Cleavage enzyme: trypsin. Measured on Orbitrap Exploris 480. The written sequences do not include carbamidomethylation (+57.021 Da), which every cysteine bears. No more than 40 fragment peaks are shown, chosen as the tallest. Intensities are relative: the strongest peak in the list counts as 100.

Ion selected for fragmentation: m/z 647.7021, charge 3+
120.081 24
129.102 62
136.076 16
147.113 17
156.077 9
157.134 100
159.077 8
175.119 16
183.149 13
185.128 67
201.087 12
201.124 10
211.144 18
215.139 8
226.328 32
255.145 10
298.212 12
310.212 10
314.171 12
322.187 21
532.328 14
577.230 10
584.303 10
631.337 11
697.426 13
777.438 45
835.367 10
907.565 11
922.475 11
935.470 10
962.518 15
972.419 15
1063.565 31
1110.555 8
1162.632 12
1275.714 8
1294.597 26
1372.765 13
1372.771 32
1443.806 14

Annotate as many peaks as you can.
147.113 y_1 +K | 777.438 y_8 | 962.518 y_10 +GQ | 1063.565 y_11 +T | 1162.632 y_12 +V | 1275.714 y_13 +L | 1372.771 y_14 +P | 1443.806 y_15 +A | 185.128 b_2 +AI | 298.212 b_3 +L | 129.102 y_1-H2O | 255.145 y_5-NH3++ | 157.134 a_2 | 159.077 TG internal | 183.149 PL-CO internal | 201.087 AE internal | 201.124 VT internal | 211.144 PL internal | 310.212 PLV internal | 314.171 LAE internal

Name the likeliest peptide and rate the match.
AILAEAPLVTGQPGPGHGKK
Assignment confidence: high, 99%

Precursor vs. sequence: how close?
The error is +0.1 ppm, given a calculated m/z of 647.7021.

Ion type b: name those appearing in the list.
b2 and b3.

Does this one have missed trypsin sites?
Missed cleavages: 1; C-terminal to K19.